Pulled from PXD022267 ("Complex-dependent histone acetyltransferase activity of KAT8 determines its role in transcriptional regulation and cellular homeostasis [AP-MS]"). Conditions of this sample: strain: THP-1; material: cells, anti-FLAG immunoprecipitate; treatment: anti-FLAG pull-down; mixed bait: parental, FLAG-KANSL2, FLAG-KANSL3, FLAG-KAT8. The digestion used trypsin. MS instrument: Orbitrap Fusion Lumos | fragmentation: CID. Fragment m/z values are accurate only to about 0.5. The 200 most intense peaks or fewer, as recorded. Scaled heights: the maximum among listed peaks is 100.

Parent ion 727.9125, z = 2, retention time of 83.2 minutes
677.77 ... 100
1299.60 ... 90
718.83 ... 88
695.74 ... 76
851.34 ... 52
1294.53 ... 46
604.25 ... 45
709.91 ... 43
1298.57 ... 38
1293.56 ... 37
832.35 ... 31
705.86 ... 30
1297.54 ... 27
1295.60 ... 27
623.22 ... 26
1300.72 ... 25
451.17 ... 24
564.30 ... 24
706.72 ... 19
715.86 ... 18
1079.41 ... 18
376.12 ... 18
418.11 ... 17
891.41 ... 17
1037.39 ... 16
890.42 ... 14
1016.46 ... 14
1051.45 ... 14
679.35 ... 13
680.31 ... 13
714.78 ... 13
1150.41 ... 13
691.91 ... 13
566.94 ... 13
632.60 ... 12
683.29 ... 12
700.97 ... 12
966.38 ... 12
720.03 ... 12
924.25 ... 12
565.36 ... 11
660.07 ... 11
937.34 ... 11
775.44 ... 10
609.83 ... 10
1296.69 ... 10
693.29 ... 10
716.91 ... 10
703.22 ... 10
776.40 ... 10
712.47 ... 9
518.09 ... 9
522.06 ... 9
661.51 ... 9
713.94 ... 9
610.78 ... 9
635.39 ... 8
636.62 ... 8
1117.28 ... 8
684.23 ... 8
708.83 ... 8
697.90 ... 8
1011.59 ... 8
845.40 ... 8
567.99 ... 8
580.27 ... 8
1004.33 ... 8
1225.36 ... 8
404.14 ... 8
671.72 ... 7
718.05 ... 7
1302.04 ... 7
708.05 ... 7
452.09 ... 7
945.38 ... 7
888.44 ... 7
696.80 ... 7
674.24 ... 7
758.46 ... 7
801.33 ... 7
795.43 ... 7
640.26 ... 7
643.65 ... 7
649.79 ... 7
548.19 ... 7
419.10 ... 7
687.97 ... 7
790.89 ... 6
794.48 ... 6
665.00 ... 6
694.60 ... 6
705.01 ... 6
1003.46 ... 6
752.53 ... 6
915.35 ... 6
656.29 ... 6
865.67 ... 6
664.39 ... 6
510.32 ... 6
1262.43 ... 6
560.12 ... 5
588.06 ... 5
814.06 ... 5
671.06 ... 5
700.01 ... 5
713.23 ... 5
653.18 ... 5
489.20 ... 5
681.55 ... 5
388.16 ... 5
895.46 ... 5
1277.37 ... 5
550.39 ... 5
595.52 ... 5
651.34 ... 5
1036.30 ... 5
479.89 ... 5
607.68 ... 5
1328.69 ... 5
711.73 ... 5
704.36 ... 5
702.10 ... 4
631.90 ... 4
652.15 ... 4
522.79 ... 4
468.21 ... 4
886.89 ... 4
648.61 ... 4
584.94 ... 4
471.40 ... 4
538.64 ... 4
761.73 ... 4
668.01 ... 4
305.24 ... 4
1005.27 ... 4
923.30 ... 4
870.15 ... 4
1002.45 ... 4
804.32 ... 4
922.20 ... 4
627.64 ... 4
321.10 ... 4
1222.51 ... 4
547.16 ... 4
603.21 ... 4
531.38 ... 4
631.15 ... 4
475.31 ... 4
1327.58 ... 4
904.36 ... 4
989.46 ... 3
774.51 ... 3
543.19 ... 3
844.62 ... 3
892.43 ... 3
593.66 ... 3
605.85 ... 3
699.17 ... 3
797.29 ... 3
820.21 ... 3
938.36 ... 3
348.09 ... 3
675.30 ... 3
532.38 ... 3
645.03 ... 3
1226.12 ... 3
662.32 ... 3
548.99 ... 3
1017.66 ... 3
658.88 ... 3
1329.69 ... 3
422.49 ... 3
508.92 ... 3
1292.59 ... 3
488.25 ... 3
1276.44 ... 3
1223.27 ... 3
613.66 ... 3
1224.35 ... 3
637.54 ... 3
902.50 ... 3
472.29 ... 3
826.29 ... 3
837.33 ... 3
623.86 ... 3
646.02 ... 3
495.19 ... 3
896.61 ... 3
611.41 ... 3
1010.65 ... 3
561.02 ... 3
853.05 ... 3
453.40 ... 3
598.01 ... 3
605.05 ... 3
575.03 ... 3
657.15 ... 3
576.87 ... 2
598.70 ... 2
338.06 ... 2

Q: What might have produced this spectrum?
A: [TMTpro]-ALDVEIATYR, firm

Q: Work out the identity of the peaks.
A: 338.06 = y2, 376.12 = b1, 489.20 = b2, 604.25 = b3, 605.05 = b3 13C, 623.22 = y5, 703.22 = b4, 704.36 = b4 13C, 718.83 = parent-H2O++, 832.35 = b5, 851.34 = y7, 945.38 = b6, 966.38 = y8, 1016.46 = b7, 1017.66 = b7 13C, 1079.41 = y9

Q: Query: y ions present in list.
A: y2, y5, y7, y8 and y9.